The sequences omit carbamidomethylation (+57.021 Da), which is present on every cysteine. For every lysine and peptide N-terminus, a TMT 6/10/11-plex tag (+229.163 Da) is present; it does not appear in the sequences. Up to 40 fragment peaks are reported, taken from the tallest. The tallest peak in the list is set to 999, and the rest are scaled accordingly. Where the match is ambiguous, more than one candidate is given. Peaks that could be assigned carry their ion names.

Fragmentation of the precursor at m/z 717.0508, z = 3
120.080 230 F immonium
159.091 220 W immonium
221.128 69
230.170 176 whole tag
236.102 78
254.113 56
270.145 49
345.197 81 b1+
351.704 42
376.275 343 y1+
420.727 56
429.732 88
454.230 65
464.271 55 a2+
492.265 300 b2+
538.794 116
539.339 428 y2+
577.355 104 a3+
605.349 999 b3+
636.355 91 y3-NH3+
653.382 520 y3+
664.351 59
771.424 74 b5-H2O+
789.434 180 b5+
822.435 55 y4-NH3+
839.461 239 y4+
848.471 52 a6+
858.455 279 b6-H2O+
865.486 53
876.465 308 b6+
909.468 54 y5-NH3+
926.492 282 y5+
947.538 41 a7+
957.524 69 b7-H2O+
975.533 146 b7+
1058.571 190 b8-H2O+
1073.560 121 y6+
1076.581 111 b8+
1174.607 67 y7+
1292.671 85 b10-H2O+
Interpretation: DFLPSSVTFSWNYK (prob. 99%)
Mods: only the fixed ones | Elemental formula: C97[13C]8H151N19[15N]2O27 | Calculated monoisotopic mass: 2148.1297 Da | Precursor error: +0.4 ppm | Share of listed intensity explained: 89% | Backbone bonds with an ion: 12 of 13 | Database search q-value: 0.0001 | Protein match: Ig-like domain-containing protein (A0ABI7Y275) | Location: 7-20 | Order not shown by the fragments: P4-S5

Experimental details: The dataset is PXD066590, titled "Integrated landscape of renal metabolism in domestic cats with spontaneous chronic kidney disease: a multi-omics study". The sample was sourced from Felis catus. Conditions of this sample: material: kidney medulla. Proteolytic enzyme: trypsin. Run on Orbitrap Fusion Lumos.